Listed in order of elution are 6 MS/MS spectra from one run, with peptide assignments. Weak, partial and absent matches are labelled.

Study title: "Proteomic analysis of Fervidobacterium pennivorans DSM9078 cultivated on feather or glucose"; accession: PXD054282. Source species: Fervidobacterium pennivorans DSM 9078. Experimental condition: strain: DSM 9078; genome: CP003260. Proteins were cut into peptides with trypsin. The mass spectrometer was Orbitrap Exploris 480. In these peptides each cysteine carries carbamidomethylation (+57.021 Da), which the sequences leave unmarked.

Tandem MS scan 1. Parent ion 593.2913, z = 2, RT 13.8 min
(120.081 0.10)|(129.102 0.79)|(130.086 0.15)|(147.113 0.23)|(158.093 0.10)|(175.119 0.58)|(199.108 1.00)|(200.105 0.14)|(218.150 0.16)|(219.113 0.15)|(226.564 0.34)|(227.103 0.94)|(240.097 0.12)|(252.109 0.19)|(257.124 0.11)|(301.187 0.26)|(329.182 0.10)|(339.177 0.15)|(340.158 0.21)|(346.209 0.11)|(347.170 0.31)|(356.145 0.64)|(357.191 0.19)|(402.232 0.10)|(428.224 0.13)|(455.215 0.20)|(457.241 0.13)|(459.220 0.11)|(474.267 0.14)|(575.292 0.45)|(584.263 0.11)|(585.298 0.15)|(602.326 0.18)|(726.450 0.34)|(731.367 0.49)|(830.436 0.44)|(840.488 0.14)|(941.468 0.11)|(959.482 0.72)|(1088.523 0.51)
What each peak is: 147.11 is y1 | 218.15 is y2 | 346.21 is y3 | 474.27 is y4 | 602.33 is y5 | 731.37 is y6 | 830.44 is y7 | 959.48 is y8 | 1088.52 is y9 | 227.10 is b2 | 356.15 is b3 | 455.22 is b4 | 129.10 is y1-H2O | 130.09 is y1-NH3 | 329.18 is y3-NH3 | 457.24 is y4-NH3 | 585.30 is y5-NH3 | 941.47 is y8-H2O | 199.11 is a2 | 200.11 is int(QA) | 257.12 is int(QQ)
Match: PEEVEQQQAK
Confidence: confident
Chemical formula: C49H80N14O20
Precursor neutral mass: 1184.568 Da
Residues the ladder does not order: none
Likely also present: DTKNPVKTPGK [z=2] - 301.19 is y3 | 402.23 is y4 | 459.22 is b4 | 726.45 is y7 | 840.49 is y8

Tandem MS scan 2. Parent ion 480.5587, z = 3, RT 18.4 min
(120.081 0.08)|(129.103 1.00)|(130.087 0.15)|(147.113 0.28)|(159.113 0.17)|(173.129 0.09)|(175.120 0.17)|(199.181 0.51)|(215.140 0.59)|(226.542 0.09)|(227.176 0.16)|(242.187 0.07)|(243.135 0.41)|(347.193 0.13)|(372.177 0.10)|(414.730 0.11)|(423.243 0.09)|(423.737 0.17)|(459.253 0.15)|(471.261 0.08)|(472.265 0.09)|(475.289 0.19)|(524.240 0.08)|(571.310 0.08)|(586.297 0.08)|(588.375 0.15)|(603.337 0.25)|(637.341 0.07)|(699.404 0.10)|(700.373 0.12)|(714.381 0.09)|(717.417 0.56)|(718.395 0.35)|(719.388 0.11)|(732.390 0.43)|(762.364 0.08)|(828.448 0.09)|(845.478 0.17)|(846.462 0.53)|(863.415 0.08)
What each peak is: 147.11 is y1 | 524.24 is y4 | 129.10 is y1-H2O | 130.09 is y1-NH3 | 159.11 is a2
Match: SVKDEDEIETM(ox)K
Confidence: possible
Precursor neutral mass: 1438.654 Da
Likely also present: LEELKAEK [z=2] - 243.14 is b2 | 347.19 is y3 | 372.18 is b3 | 475.29 is y4 | 588.38 is y5 | 717.42 is y6 | 846.46 is y7

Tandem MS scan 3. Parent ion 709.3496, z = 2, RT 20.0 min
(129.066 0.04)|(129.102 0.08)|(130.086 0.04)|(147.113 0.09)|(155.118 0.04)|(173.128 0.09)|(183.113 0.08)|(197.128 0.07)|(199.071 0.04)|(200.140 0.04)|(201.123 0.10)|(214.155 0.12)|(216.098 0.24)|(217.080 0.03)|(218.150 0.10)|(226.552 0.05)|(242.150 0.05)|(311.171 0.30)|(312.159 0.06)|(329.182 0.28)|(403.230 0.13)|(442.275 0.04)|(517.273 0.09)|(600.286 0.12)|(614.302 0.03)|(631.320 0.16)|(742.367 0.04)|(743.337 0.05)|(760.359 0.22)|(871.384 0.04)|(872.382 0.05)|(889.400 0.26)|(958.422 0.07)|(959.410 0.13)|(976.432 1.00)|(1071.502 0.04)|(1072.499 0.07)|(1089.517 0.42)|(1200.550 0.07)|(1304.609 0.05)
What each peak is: 147.11 is y1 | 218.15 is y2 | 403.23 is y4 | 517.27 is y5 | 631.32 is y6 | 760.36 is y7 | 889.40 is y8 | 976.43 is y9 | 1089.52 is y10 | 1304.61 is y12 | 201.12 is b2 | 329.18 is b3 | 1072.50 is b10 | 1200.55 is b11 | 129.10 is y1-H2O | 130.09 is y1-NH3 | 200.14 is y2-H2O | 743.34 is y7-NH3 | 871.38 is y8-H2O | 872.38 is y8-NH3 | 958.42 is y9-H2O | 959.41 is y9-NH3 | 1071.50 is y10-H2O | 600.29 is y11-H2O²⁺ | 183.11 is b2-H2O | 311.17 is b3-H2O | 312.16 is b3-NH3 | 173.13 is a2 | 199.07 is int(SE-H2O) | 214.16 is int(QL-CO) | 216.10 is int(SQ) | 217.08 is int(SE) | 242.15 is int(QL)
Match: LSQLSEENNGQAK
Confidence: confident
Chemical formula: C57H96N18O24
Precursor neutral mass: 1416.685 Da
Residues the ladder does not order: none

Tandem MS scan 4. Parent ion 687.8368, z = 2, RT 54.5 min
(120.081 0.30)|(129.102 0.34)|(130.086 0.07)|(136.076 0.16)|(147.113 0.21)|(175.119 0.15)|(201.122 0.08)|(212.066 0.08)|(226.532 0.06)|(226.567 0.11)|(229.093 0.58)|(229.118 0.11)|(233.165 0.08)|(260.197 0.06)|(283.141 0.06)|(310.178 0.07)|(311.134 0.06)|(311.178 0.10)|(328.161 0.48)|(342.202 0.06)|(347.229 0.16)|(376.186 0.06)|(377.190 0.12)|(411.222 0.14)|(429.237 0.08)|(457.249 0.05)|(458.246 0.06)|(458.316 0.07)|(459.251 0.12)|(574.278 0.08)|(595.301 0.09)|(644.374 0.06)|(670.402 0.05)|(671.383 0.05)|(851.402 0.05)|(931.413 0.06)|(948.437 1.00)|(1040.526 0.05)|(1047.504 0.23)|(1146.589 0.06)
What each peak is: 175.12 is y1 | 948.44 is y8 | 1047.50 is y9 | 1146.59 is y10 | 229.09 is b2 | 328.16 is b3 | 931.41 is y8-NH3 | 212.07 is b2-NH3 | 311.13 is b3-NH3
Match: NNVVPNMNVMSR
Confidence: probable
Chemical formula: C55H95N19O18S2
Precursor neutral mass: 1373.659 Da
Residues the ladder does not order: P5-S11

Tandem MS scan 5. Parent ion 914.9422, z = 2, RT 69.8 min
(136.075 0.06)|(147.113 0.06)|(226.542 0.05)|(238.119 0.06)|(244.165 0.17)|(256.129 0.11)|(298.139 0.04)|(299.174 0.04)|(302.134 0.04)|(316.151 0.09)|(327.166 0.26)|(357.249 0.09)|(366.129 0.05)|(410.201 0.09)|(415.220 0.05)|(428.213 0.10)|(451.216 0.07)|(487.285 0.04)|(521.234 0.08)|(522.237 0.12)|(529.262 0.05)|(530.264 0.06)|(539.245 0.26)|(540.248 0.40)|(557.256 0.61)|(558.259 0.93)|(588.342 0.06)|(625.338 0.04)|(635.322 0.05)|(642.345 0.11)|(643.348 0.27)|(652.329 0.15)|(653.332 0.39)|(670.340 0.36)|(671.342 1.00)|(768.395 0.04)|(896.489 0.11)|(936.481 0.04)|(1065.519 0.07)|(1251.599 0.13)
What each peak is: 147.11 is y1 | 936.48 is y8 | 1065.52 is y9 | 1251.60 is y10 | 316.15 is b3 | 298.14 is b3-H2O | 136.08 is immonium Y
Match: LSDYVWEENGQVYVK
Confidence: probable
Chemical formula: C84H121N19O27
Precursor neutral mass: 1827.870 Da
Residues the ladder does not order: L1-D3, Y4-V5, E8-V14

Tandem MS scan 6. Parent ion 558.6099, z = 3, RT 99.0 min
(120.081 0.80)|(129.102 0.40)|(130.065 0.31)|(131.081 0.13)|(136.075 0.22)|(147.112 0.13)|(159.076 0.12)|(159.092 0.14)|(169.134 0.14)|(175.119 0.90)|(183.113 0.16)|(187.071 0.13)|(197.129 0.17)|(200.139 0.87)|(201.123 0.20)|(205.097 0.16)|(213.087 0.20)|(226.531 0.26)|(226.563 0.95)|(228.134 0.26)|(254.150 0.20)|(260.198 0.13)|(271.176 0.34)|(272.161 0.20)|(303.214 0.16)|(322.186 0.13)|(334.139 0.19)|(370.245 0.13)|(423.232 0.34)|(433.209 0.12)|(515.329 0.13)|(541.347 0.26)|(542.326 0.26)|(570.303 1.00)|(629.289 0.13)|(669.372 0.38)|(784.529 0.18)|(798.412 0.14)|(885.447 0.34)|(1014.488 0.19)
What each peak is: 175.12 is y1 | 322.19 is y2 | 423.23 is y3 | 570.30 is y4 | 669.37 is y5 | 798.41 is y6 | 885.45 is y7 | 1014.49 is y8 | 228.13 is b2 | 200.14 is a2 | 159.08 is int(GE-CO) | 187.07 is int(GE) | 205.10 is int(FG) | 334.14 is int(FGE) | 433.21 is int(FGEV) | 120.08 is immonium F
Match: NIFGEVESEVFTFR
Confidence: confident
Chemical formula: C77H112N18O24
Precursor neutral mass: 1672.808 Da
Residues the ladder does not order: N1-I2, F3-V6